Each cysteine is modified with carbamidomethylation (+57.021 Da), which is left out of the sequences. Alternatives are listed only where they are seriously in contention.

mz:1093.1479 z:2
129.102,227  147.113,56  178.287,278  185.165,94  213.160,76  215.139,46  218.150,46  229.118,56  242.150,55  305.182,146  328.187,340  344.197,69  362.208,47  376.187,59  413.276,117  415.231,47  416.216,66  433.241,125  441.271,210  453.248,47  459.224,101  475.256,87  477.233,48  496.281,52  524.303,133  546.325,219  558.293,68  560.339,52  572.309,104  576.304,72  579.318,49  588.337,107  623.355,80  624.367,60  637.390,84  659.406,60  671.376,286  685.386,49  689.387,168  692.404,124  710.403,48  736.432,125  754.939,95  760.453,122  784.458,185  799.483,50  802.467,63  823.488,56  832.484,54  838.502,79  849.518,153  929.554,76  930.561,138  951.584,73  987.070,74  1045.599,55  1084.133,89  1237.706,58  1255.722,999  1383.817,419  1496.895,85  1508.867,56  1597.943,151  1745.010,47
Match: VIDLFTIKPLDAVTIIQSAK
Conf.: very high, 99%
Molecular formula: C102H173N23O29 | Calculated monoisotopic mass: 2184.2770 Da | Share of listed intensity explained: 76% | Bonds covered: 16 of 19 | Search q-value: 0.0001 | Source protein: Transketolase-like protein 2 (Tktl2, Q9D4D4) | Measured neutral mass: 2184.281 Da
Matched peaks: 1255.722: b11, 1383.817: y13, 328.187: b3, 671.376: b6-18, 129.102: y1-18, 546.325: y5, 441.271: b4, 784.458: b7-18, 689.387: b6, 1597.943: y15, 305.182: y3, 930.561: b8, 433.241: y4, 692.404: y13^2, 760.453: y7, 413.276: a4, 588.337: b5, 754.939: b14-18^2, 185.165: a2, 1084.133: parent-18^2, 1496.895: y14, 929.554: y17^2, 213.160: b2, 987.070: y18^2, 344.197: internal LFT-18, 416.216: y4-17, 802.467: b7, 659.406: y6, 376.187: internal DLF, 1237.706: b11-18, 147.113: y1, 229.118: internal ID, 1508.867: b14-18, 1045.599: y10, 242.150: internal IQ, 560.339: a5, 799.483: y15^2, 477.233: internal DLFT, 362.208: internal LFT, 1745.010: y16, 415.231: y4-18, 215.139: internal TI, 218.150: y2

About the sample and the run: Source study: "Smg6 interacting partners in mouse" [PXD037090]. Taxonomy: Mus musculus. Adult mouse testis lysate in nondenaturing buffer; IP with anti-SMG6, anti-SMG7 or rabbit IgG on Dynabeads Protein G; washed; nanoLC (C18, 30 min gradient) Orbitrap MS with HCD data-dependent acquisition. Conditions of this sample: material: chromatoid body from testis; genotype: control (Smg6 floxed, Ngn3-Cre negative); extract: DDX4 immunoprecipitation (chromatoid body isolation). Digestion enzyme: trypsin. The fragmentation method was HCD, and the measurements were made on LTQ Orbitrap Elite.